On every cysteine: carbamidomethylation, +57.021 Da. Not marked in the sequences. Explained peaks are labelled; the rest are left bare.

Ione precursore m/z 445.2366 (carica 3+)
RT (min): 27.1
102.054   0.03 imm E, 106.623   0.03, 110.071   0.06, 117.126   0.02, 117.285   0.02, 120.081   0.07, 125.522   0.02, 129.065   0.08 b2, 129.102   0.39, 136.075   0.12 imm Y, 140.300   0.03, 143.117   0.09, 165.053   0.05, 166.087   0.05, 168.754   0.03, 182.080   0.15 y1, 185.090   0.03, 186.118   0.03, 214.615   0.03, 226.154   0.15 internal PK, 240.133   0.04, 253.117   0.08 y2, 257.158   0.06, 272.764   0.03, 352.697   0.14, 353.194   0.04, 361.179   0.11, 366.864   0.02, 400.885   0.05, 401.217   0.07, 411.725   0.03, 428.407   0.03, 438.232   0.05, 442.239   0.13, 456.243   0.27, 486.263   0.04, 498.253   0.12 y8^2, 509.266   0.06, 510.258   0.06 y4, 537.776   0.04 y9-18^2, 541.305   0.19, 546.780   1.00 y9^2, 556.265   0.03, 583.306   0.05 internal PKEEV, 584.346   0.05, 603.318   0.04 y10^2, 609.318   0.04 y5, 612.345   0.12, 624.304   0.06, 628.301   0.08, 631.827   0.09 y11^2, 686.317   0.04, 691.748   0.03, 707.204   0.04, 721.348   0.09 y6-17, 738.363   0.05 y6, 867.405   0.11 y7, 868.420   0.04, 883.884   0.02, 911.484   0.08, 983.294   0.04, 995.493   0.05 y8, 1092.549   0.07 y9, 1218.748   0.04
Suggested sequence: AGIPKEEVKEAY
Reliability: almost certain
Modified residues: none
Formula: C60H96N14O20
Theoretical neutral mass: 1332.6925 Da
Precursor mass error: -3.4 ppm
Explained intensity: 45%
Backbone bonds with an ion: 10 of 11
From protein: Acetyl-CoA acetyltransferase, mitochondrial (ACAT1, P24752)
Position in protein: 79-90
Organism: Homo sapiens
Observed mass: 1332.688 Da
Order not fixed by the main ion series: K9-E10

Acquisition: Material from Homo sapiens was analysed. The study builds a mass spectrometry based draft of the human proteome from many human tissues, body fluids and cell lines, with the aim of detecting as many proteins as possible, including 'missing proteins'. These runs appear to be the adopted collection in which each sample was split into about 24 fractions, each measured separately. The technique used to fragment the peptides was HCD.